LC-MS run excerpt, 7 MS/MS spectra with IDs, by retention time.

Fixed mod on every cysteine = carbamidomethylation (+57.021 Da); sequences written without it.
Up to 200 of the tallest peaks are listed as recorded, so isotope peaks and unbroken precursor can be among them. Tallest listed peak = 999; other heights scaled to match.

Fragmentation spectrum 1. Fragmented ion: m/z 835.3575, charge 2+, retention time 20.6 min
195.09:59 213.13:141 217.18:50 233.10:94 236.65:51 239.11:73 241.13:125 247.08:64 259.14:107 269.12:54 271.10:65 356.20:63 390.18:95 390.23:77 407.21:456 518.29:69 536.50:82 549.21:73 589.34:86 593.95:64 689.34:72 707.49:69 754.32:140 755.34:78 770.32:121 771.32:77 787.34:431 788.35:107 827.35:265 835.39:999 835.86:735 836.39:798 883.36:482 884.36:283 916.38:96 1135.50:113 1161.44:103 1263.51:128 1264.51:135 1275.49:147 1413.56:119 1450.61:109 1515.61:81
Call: RTHNYDESMEMTR
Assignment confidence: highly likely
Other candidates: none in contention
Molecular formula: C66H104N22O25S2
Monoisotopic mass: 1668.6984 Da
Bond coverage: 5 of 12
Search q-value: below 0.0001
Matched peaks: 883.36: y7, 407.21: y3, 787.34: b6, 884.36: y7 isotope, 1275.49: y10, 754.32: y6, 1264.51: b10 isotope, 1263.51: b10, 241.13: b2-NH3, 770.32: b6-NH3, 259.14: y2-NH3, 788.35: b6 isotope, 1161.44: y9, 916.38: b7, 390.18: y3-NH3, 233.10: int(MT), 771.32: b6-NH3 isotope, 239.11: int(TH)

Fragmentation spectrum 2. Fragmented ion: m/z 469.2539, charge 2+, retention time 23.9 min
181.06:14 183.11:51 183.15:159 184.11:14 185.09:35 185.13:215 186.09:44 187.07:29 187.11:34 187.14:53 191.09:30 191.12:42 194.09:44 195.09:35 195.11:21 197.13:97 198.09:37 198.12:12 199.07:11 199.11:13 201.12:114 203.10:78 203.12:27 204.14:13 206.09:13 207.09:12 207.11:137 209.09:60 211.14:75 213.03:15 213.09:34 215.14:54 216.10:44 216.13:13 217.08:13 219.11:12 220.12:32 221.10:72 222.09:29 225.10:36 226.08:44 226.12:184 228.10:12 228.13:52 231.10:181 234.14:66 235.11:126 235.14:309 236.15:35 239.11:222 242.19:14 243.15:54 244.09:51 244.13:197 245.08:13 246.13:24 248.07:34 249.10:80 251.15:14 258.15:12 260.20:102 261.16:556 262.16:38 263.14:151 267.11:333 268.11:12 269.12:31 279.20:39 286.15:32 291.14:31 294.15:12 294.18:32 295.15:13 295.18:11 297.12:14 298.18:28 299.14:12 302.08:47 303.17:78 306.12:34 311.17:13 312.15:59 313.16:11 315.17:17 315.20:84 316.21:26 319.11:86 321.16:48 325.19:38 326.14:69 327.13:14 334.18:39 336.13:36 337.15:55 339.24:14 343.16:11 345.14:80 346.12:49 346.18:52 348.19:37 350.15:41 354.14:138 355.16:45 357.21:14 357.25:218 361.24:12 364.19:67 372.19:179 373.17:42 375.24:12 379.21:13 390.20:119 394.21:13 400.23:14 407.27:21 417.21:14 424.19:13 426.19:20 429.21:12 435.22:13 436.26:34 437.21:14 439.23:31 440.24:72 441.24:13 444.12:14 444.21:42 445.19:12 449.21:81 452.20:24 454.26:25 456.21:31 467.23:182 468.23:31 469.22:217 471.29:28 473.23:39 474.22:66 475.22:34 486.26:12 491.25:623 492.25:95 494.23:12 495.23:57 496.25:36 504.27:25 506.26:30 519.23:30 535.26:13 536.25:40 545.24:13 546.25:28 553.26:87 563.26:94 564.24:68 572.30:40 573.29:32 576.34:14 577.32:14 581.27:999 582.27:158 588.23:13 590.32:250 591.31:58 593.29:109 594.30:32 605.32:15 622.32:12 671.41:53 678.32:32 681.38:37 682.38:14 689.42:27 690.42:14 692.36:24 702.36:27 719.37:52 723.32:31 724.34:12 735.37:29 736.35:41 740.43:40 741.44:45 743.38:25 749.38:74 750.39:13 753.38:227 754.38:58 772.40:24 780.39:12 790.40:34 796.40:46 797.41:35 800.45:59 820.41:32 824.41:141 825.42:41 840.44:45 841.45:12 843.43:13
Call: LAYVTENK
Assignment confidence: almost certain
Other candidates: none in contention
Molecular formula: C42H68N10O14
Monoisotopic mass: 936.4916 Da
Bond coverage: 6 of 7
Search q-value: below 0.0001
Matched peaks: 491.25: y4, 261.16: y2, 590.32: y5, 753.38: y6, 185.13: b2, 244.13: y2-NH3, 372.19: y3-H2O, 824.41: y7, 390.20: y3, 492.25: y4 isotope, 345.14: int(TEN), 364.19: int(YVT), 474.22: y4-NH3, 591.31: y5 isotope, 754.38: y6 isotope, 243.15: y2-H2O, 346.18: int(YVT-H2O), 373.17: y3-NH3, 444.21: int(VTEN), 736.35: y6-NH3, 825.42: y7 isotope, 572.30: y5-H2O, 334.18: int(AYV), 473.23: y4-H2O, 262.16: y2 isotope, 348.19: b3, 573.29: y5-NH3, 735.37: y6-H2O, 246.13: y4++, 327.13: int(TEN-H2O), 435.22: int(AYVT)

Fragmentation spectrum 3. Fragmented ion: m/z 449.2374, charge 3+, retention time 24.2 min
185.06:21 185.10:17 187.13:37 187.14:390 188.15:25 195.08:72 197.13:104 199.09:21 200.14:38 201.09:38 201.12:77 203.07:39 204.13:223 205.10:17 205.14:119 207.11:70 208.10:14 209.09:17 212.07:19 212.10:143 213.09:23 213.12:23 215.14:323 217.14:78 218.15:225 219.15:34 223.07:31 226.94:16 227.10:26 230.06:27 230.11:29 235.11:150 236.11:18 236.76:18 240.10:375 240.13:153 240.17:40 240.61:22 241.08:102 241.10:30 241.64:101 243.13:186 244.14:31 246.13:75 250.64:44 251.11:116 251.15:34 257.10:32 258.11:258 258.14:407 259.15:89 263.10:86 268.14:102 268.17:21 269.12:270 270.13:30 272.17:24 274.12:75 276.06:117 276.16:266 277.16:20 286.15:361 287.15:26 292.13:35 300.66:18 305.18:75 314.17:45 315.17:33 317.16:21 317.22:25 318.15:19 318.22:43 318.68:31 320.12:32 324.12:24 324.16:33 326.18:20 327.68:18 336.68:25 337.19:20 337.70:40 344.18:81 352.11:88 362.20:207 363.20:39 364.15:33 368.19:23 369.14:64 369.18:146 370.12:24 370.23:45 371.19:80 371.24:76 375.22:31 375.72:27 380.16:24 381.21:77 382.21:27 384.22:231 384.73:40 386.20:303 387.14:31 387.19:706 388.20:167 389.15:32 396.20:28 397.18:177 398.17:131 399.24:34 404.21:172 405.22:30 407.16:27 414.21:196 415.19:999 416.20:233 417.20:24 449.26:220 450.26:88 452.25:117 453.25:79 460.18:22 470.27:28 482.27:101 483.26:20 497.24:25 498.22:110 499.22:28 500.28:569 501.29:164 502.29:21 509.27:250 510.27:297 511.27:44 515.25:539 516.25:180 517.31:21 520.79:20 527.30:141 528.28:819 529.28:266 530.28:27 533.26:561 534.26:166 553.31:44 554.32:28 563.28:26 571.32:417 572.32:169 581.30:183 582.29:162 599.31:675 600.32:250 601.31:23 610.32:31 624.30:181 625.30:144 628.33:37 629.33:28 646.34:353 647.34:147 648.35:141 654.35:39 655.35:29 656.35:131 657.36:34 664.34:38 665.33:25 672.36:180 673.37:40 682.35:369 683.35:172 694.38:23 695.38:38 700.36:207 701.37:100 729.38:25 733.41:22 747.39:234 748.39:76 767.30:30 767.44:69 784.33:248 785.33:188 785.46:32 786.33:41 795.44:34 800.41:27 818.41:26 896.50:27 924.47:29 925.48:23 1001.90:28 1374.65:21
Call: EREIATLEQEK
Assignment confidence: almost certain
Other candidates: none in contention
Molecular formula: C56H96N16O22
Monoisotopic mass: 1344.6885 Da
Bond coverage: 8 of 10
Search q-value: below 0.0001
Matched peaks: 415.19: b3, 528.28: b4, 599.31: b5, 500.28: a4, 533.26: y4, 515.25: y4-H2O, 571.32: a5, 258.14: y2-H2O, 187.14: int(TL-CO), 240.10: int(EQ-H2O), 682.35: b6-H2O, 286.15: b2, 646.34: y5, 215.14: int(TL), 386.20: y3-H2O, 510.27: b4-H2O, 269.12: b2-NH3, 276.16: y2, 529.28: b4 isotope, 258.11: int(EQ), 600.32: b5 isotope, 747.39: y6, 416.20: b3 isotope, 700.36: b6, 243.13: int(EI), 581.30: b5-H2O, 672.36: a6, 516.25: y4-H2O isotope, 397.18: b3-H2O, 404.21: y3, 683.35: b6-H2O isotope, 572.32: a5 isotope, 534.26: y4 isotope, 501.29: a4 isotope, 647.34: y5 isotope, 398.17: b3-NH3, 197.13: int(TL-H2O), 268.14: b2-H2O, 701.37: b6 isotope, 259.15: y2-H2O isotope, 371.19: int(LEQ), 748.39: y6 isotope, 314.17: int(EIA), 673.37: a6 isotope, 628.33: y5-H2O, 795.44: b7-H2O, 399.24: int(REI), 244.14: int(EI) isotope, 270.13: b2-NH3 isotope, 405.22: y3 isotope, 230.11: int(EQ-CO), 924.47: b8-H2O, 800.41: y7-H2O, 530.28: b4 2nd isotope, 287.15: b2 isotope, 188.15: int(TL-CO) isotope, 729.38: y6-H2O, 417.20: b3 2nd isotope, 925.48: b8-H2O isotope, 502.29: a4 2nd isotope, 199.09: b3-H2O++, 277.16: y2 isotope, 208.10: b3++
Likely also present: LCDFGSAK, charge 2, m/z 449.21; its peaks: 218.15: y2, 274.12: b2, 305.18: y3, 362.20: y4, 389.15: b3, 509.27: y5, 624.30: y6, 784.33: y7

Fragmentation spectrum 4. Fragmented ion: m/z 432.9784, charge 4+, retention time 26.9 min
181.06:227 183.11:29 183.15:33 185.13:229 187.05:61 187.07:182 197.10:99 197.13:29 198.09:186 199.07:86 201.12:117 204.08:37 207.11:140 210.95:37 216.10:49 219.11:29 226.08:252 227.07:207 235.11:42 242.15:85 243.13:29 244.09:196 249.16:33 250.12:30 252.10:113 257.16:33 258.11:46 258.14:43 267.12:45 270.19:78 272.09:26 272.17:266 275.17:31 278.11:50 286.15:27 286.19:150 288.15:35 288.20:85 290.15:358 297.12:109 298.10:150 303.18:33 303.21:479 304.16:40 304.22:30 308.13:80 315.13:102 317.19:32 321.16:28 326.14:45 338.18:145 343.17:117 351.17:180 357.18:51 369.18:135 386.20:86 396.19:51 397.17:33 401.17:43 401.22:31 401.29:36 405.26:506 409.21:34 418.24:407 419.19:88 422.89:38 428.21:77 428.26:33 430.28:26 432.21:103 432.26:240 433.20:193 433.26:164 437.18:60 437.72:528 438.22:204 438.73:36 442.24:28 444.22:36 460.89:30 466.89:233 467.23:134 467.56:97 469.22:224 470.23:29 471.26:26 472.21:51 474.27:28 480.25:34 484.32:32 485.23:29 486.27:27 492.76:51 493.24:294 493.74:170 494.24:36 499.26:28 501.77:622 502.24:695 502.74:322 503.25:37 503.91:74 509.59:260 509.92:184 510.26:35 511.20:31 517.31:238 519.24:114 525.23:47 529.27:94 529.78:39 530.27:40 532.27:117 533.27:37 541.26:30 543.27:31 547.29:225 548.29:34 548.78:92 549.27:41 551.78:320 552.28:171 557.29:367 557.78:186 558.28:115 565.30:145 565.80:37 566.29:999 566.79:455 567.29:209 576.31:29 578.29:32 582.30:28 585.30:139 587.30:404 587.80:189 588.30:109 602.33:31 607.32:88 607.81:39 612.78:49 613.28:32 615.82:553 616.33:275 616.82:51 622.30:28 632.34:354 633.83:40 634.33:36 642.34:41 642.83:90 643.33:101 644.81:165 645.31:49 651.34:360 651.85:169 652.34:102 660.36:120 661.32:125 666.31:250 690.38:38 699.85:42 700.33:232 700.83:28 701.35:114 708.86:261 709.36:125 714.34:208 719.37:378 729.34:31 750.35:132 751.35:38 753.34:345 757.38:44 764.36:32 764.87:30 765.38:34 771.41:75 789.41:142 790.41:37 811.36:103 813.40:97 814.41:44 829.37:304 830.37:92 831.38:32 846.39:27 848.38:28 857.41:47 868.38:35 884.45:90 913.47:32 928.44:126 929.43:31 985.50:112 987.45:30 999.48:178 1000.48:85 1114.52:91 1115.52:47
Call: ALQDAVEGREIEDRK
Assignment confidence: almost certain
Other candidates: none in contention
Molecular formula: C71H121N23O27
Monoisotopic mass: 1727.8802 Da
Bond coverage: 11 of 14
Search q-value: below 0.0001
Matched peaks: 566.29: y9++, 501.77: y8++, 615.82: y10++, 303.21: y2, 566.79: y9++ isotope, 418.24: y3, 557.29: y9-H2O++, 651.34: y11++, 616.33: y10++ isotope, 708.86: y12++, 185.13: b2, 547.29: y4, 567.29: y9++ 2nd isotope, 557.78: y9-NH3++, 651.85: y11++ isotope, 286.19: y2-NH3, 789.41: y6, 709.36: y12++ isotope, 660.36: y5, 343.17: int(EGR), 558.28: y9-NH3++ isotope, 985.50: y8-NH3, 315.13: int(QDA), 529.27: y4-H2O, 642.83: y11-NH3++, 607.32: y10-NH3++, 386.20: y6-H2O++, 428.21: b4, 771.41: y6-H2O, 492.76: y8-H2O++, 472.21: int(EGRE), 357.18: int(LQD), 616.82: y10++ 2nd isotope, 699.85: y12-H2O++, 642.34: y11-H2O++, 530.27: y4-H2O isotope, 790.41: y6 isotope, 548.29: y4 isotope, 304.22: y2 isotope, 442.24: int(VEGR)

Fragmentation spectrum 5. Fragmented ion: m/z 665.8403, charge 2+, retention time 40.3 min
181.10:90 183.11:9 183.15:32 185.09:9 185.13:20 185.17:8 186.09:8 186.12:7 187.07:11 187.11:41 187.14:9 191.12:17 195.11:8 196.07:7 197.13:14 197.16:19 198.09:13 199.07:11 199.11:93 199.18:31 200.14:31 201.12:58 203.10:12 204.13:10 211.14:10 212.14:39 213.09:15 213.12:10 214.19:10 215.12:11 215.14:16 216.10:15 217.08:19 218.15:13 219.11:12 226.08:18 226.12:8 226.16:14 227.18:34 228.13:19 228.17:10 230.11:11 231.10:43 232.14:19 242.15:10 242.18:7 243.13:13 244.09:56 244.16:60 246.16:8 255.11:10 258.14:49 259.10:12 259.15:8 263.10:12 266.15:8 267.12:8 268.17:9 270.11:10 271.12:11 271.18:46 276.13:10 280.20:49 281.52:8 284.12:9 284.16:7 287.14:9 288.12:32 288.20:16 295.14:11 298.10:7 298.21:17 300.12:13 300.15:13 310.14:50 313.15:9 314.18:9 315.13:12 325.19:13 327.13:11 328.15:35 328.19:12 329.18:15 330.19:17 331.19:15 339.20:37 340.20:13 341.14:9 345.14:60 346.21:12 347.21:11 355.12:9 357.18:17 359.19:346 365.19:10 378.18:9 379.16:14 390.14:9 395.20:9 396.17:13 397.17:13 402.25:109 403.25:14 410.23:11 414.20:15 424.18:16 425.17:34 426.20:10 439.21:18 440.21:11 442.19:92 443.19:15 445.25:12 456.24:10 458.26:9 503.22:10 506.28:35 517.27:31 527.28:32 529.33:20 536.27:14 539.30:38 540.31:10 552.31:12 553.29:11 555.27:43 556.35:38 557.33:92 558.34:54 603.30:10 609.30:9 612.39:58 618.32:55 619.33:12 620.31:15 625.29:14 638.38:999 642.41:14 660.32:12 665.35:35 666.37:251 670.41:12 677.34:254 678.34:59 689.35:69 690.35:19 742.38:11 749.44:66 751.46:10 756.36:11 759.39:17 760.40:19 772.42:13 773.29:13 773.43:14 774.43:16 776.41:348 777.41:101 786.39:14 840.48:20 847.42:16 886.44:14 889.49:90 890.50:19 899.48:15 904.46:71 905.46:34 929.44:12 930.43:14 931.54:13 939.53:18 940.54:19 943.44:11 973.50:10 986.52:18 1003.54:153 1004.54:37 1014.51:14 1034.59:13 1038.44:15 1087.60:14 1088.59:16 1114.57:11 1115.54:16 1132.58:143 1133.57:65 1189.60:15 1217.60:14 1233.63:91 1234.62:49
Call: PTENIVGNSMIR
Assignment confidence: almost certain
Other candidates: none in contention
Molecular formula: C55H95N17O19S
Monoisotopic mass: 1329.6711 Da
Bond coverage: 9 of 11
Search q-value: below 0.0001
Matched peaks: 776.41: y7, 677.34: y6, 1003.54: y9, 1132.58: y10, 777.41: y7 isotope, 199.11: b2, 442.19: b4, 1233.63: y11, 181.10: b2-H2O, 889.49: y8, 1133.57: y10 isotope, 345.14: int(TEN), 678.34: y6 isotope, 310.14: b3-H2O, 1234.62: y11 isotope, 271.18: y2-NH3, 555.27: b5, 1004.54: y9 isotope, 506.28: y4, 328.15: b3, 425.17: b4-NH3, 527.28: a5, 890.50: y8 isotope, 986.52: y9-NH3, 759.39: y7-NH3, 357.18: int(ENI), 288.20: y2, 424.18: b4-H2O, 1115.54: y10-NH3, 414.20: a4, 443.19: b4 isotope, 620.31: y5, 300.15: a3, 259.10: int(GNS), 445.25: y8++, 660.32: y6-NH3, 1114.57: y10-H2O, 327.13: int(TEN-H2O), 603.30: y5-NH3

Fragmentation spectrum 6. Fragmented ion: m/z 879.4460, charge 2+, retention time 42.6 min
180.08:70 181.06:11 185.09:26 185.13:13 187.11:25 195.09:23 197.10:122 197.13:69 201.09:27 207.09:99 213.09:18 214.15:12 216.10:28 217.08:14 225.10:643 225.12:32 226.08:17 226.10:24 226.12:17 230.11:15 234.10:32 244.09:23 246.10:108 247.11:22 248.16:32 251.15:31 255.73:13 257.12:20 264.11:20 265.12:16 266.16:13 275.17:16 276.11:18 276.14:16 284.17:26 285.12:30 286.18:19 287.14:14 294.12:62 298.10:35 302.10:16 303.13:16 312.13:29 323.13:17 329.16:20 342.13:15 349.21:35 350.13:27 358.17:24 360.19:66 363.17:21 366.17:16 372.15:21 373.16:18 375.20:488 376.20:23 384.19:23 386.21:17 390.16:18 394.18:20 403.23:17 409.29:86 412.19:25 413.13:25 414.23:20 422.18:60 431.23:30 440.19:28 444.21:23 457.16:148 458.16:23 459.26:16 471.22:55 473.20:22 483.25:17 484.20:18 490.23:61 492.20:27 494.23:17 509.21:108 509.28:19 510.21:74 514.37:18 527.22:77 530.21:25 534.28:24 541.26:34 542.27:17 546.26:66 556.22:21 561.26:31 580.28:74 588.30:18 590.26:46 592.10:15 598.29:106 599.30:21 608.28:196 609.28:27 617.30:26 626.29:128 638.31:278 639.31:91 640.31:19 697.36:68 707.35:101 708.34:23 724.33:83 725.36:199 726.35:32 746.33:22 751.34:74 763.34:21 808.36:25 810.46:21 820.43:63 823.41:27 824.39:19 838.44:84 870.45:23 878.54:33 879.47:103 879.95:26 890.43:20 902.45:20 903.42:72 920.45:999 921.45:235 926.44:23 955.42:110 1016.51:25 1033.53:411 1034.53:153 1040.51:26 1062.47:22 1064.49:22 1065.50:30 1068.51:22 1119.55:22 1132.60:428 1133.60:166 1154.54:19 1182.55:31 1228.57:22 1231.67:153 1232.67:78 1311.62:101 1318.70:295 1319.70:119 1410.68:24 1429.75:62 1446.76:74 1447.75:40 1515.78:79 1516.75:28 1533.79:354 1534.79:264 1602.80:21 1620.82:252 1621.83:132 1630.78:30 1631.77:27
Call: HSSQSVVIPVYADAER
Assignment confidence: almost certain
Other candidates: none in contention
Molecular formula: C76H120N22O26
Monoisotopic mass: 1756.8744 Da
Bond coverage: 12 of 15
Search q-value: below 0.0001
Matched peaks: 920.45: y8, 225.10: b2, 375.20: y3, 1132.60: y10, 1033.53: y9, 1533.79: y14, 1318.70: y12, 1534.79: y14 isotope, 1620.82: y15, 921.45: y8 isotope, 725.36: b7, 608.28: b6-H2O, 1133.60: y10 isotope, 1034.53: y9 isotope, 1231.67: y11, 1621.83: y15 isotope, 626.29: b6, 197.10: a2, 1319.70: y12 isotope, 509.21: b5-H2O, 598.29: a6, 707.35: b7-H2O, 207.09: b2-H2O, 838.44: b8, 724.33: y6, 1515.78: y14-H2O, 1232.67: y11 isotope, 527.22: b5, 1446.76: y13, 510.21: b5-H2O isotope, 903.42: y8-NH3, 197.13: int(PV), 697.36: a7, 360.19: int(PVY), 546.26: int(PVYAD), 820.43: b8-H2O, 294.12: b3-H2O, 490.23: y4, 422.18: b4-H2O, 1447.75: y13 isotope, 561.26: y5, 431.23: int(PVYA), 285.12: int(SSQ-H2O), 312.13: b3, 440.19: b4, 216.10: int(SQ), 350.13: int(YAD), 609.28: b6-H2O isotope, 201.09: int(AE), 617.30: int(PVYADA), 1016.51: y9-NH3, 187.11: int(SV), 358.17: y3-NH3, 226.10: b2 isotope, 870.45: p-H2O++, 376.20: y3 isotope, 473.20: y4-NH3, 1602.80: y15-H2O, 599.30: a6 isotope, 414.23: int(QSVV), 286.18: int(SVV), 390.16: int(SSQS), 303.13: int(SSQ), 287.14: y2-NH3

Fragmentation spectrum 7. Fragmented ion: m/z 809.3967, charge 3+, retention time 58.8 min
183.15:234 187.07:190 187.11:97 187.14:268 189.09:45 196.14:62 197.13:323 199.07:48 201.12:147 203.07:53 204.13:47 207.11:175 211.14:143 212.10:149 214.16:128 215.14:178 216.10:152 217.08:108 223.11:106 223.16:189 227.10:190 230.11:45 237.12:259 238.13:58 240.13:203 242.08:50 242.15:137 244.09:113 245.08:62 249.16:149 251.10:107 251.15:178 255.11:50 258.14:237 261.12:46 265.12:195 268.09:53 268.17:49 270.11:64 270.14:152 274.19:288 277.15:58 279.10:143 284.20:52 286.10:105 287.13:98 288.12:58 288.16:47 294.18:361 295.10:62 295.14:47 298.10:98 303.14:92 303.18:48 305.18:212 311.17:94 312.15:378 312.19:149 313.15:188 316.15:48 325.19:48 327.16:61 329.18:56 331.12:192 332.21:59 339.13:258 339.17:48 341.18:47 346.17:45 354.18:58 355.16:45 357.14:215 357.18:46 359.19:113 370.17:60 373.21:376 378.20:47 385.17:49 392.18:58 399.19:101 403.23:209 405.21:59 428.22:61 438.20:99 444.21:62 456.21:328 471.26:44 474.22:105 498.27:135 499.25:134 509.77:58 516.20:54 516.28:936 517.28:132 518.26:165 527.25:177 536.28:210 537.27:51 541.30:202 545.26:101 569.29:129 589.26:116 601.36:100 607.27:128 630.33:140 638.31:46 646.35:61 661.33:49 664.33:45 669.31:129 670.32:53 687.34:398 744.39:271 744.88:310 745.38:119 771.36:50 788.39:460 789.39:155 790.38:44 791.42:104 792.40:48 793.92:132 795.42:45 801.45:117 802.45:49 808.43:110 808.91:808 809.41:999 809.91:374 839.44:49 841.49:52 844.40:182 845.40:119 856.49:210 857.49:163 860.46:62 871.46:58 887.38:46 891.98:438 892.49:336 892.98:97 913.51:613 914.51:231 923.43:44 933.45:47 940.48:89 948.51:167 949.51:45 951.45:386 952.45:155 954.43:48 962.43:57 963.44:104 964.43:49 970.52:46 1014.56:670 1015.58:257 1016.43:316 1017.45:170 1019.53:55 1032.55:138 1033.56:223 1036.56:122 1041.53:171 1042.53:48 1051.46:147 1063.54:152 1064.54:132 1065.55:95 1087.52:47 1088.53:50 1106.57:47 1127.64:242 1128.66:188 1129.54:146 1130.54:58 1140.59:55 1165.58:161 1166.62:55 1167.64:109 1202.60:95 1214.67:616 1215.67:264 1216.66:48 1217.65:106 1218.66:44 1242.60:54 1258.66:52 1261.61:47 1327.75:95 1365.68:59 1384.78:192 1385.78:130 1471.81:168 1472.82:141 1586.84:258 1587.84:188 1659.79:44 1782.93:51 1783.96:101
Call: LSQDYLSDEPITLYTGNPNTGK
Assignment confidence: highly likely
Other candidates: none in contention
Molecular formula: C106H164N26O39
Monoisotopic mass: 2425.1649 Da
Bond coverage: 13 of 21
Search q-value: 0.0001
Matched peaks: 516.28: y5, 788.39: y8, 687.34: y7, 951.45: y9, 312.15: b3-NH3, 294.18: int(PIT-H2O), 305.18: y3, 331.12: int(SQD), 313.15: int(PNT), 1165.58: y11, 789.39: y8 isotope, 952.45: y9 isotope, 312.19: int(PIT), 201.12: b2, 1051.46: b9, 630.33: y6, 498.27: y5-H2O, 499.25: y5-NH3, 517.28: y5 isotope, 607.27: b5, 589.26: b5-H2O, 187.11: y2-NH3, 311.17: b3-H2O, 444.21: b4, 370.17: int(TGNP), 392.18: int(DYL), 329.18: b3, 771.36: y8-NH3, 316.15: int(LSD), 288.16: y3-NH3, 295.14: int(PNT-H2O), 378.20: int(TLY), 204.13: y2, 933.45: y9-H2O

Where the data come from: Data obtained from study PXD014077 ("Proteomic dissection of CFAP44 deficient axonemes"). Sample origin: Leishmania mexicana MHOM/GT/2001/U1103. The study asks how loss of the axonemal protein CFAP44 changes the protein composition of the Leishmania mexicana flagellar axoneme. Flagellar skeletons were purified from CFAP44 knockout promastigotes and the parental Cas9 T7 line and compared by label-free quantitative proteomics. Sample conditions: strain: MHOM/GT/2001/U1103 Cas9 T7; material: flagellar skeletons (axonemes) of promastigotes; genotype: parental (Cas9 T7); extract: detergent- and salt-insoluble flagellar skeleton fraction. The digest was prepared with trypsin. The mass spectrometer used was Q Exactive, with HCD as the fragmentation method.